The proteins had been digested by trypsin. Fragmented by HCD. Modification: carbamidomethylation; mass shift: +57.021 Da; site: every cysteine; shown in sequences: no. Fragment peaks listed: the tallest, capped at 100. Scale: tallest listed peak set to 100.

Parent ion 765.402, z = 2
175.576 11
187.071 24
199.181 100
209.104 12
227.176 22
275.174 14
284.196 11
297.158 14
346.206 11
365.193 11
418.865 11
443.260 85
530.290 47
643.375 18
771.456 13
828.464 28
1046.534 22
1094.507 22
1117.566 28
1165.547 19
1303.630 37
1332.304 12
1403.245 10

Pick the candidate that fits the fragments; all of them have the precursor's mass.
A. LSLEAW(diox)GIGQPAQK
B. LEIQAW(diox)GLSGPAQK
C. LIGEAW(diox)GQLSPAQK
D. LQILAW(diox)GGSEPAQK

LIGEAW(diox)GQLSPAQK, option C. Counting the matched b and y ions gives 3 for A, 4 for B, 11 for C and 3 for D.

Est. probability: 90%
Matched peaks: 187.071 internal GE, 199.181 a2, 227.176 b2, 275.174 y2, 284.196 b3, 297.158 internal PAQ, 346.206 y3, 443.260 y4, 530.290 y5, 643.375 y6, 828.464 y8, 1046.534 y9, 1117.566 y10, 1303.630 y12